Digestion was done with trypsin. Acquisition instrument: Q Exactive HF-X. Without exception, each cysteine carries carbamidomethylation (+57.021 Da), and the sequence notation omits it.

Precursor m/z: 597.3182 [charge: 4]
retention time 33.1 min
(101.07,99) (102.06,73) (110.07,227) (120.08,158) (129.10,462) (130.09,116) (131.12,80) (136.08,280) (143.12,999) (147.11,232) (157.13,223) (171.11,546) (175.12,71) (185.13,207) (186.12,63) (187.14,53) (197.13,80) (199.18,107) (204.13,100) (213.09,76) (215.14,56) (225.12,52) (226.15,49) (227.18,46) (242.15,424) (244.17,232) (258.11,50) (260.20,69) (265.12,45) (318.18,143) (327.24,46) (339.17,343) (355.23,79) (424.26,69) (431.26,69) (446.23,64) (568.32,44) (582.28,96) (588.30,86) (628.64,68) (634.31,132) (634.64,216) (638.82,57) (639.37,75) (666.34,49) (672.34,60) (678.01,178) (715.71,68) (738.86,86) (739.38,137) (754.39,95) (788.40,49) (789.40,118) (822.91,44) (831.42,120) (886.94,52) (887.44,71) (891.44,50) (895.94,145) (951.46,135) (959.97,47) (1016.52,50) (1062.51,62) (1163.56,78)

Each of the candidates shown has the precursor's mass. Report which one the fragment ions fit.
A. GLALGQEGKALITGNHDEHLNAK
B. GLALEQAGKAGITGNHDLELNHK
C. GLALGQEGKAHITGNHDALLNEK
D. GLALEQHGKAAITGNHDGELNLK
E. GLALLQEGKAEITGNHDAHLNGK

Option E, GLALLQEGKAEITGNHDAHLNGK. b and y ions matched: 8 for A, 8 for B, 8 for C, 10 for D and 23 for E.

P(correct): 0.99
Annotated peaks:
  101.07 immonium Q
  102.06 immonium E
  110.07 immonium H
  129.10 y1-H2O
  130.09 y1-NH3
  143.12 a2
  147.11 y1
  157.13 internal-LA-CO
  171.11 b2
  185.13 internal-LA
  186.12 y2-H2O
  187.14 internal-IT-CO
  197.13 internal-IT-H2O
  199.18 internal-LL-CO
  204.13 y2
  215.14 internal-IT
  227.18 internal-LL
  242.15 b3
  258.11 internal-QE
  318.18 y3
  327.24 a4
  355.23 b4
  431.26 y4
  446.23 y8(2+)
  568.32 y5
  582.28 y11(2+)
  638.82 y12(2+)
  678.01 y19(3+)
  715.71 y20(3+)
  738.86 y14(2+)
  739.38 y21(3+)
  754.39 y7
  822.91 y16-NH3(2+)
  831.42 y16(2+)
  886.94 y17-H2O(2+)
  887.44 y17-NH3(2+)
  891.44 y8
  895.94 y17(2+)
  951.46 y18-NH3(2+)
  959.97 y18(2+)
  1016.52 y19(2+)
  1062.51 y10
  1163.56 y11